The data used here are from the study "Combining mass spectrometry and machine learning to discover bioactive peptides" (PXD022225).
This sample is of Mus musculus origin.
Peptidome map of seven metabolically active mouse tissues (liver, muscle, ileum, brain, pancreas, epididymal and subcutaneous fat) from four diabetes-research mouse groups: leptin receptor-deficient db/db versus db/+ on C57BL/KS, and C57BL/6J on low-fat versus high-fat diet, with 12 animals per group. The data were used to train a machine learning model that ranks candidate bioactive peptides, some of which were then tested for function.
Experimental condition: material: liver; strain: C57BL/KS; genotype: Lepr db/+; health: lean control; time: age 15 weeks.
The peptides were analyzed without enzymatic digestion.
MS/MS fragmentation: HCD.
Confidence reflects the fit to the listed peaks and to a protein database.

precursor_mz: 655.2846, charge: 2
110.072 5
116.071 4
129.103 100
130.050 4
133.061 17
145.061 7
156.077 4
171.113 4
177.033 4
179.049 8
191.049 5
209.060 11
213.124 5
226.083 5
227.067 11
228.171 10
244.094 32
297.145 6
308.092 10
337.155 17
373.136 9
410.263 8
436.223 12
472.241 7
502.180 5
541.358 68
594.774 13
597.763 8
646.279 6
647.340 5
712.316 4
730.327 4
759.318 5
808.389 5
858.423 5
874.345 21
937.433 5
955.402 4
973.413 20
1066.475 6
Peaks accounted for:
| m/z | ion |
|---|---|
| 244.094 | b2 |
| 874.345 | b7 |
| 973.413 | b8 |
| 337.155 | y3 |
| 594.774 | b10^2 |
| 436.223 | y4 |
| 209.060 | y2 |
| 227.067 | b2-NH3 |
| 228.171 | VK internal |
| 373.136 | b3 |
| 472.241 | KEDV internal |
| 646.279 | precursor-H2O^2 |
| 1066.475 | y9 |
| 226.083 | b2-H2O |
| 937.433 | y8 |
| 759.318 | b6 |
| 502.180 | b4 |
| 191.049 | y2-H2O |
| 808.389 | y7 |
| 955.402 | b8-H2O |
Leading candidate: DQEEKEDVKSC (99%)
Modifications: none
Chemical formula: C51H84N14O24S
Theoretical neutral mass: 1308.5504 Da
Precursor mass error: +3.3 ppm
Intensity explained: 43%
Bond coverage: 8 of 10
From protein: ATP synthase peripheral stalk subunit d, mitochondrial (Atp5pd, Q9DCX2)
Position in protein: 91-101
Residues whose order the peaks leave open: D1-Q2, K5-E6